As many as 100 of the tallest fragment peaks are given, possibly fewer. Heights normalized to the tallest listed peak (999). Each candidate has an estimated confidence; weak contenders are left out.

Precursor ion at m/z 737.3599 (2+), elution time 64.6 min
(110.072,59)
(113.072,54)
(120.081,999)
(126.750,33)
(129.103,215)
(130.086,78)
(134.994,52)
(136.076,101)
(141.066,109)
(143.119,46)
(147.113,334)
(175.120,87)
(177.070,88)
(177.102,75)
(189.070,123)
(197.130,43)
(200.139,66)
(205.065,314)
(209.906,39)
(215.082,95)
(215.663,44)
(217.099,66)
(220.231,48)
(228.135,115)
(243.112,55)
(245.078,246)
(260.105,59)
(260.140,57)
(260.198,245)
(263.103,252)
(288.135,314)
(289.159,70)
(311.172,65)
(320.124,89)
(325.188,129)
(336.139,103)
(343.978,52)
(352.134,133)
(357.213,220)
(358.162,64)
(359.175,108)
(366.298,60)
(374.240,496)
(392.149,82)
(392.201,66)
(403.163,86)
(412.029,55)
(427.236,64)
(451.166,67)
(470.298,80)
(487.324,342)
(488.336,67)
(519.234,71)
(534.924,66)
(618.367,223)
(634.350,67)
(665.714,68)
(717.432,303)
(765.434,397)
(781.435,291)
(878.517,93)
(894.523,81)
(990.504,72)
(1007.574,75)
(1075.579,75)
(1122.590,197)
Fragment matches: [(120.081, "imm(F)"), (374.240, "y3"), (765.434, "y6"), (487.324, "y4"), (147.113, "y1"), (205.065, "b2"), (288.135, "b3-CH4SO"), (263.103, "internal-FD"), (245.078, "internal-DE"), (260.198, "y2"), (618.367, "y5"), (357.213, "y3-NH3"), (129.103, "y1-H2O"), (1122.590, "y9"), (352.134, "b3"), (228.135, "internal-IN"), (141.066, "b2-CH4SO"), (359.175, "internal-MIN"), (878.517, "y7"), (320.124, "internal-GFD"), (177.070, "a2"), (403.163, "b4-CH4SO"), (392.149, "internal-FDE"), (470.298, "y4-NH3"), (130.086, "y1-NH3"), (392.201, "internal-IFM"), (200.139, "internal-IN-CO"), (358.162, "internal-DEI")]
Matches:
1. M[+15.9949]GFDEIFMINLK, probability 0.99
Elemental formula: C67H104N14O19S2
Monoisotopic mass: 1472.7044 Da
Mass error: +0.6 ppm
Explained intensity: 67%
Source protein: Procollagen galactosyltransferase 2 (COLGALT2, Q8IYK4)
Residues: 339-350
Measured neutral mass: 1472.705 Da
Residues the ladder does not order: M1-G2, D4-E5

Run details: The sample material stems from Homo sapiens. The peptides result from digestion with trypsin. Fragmented using HCD.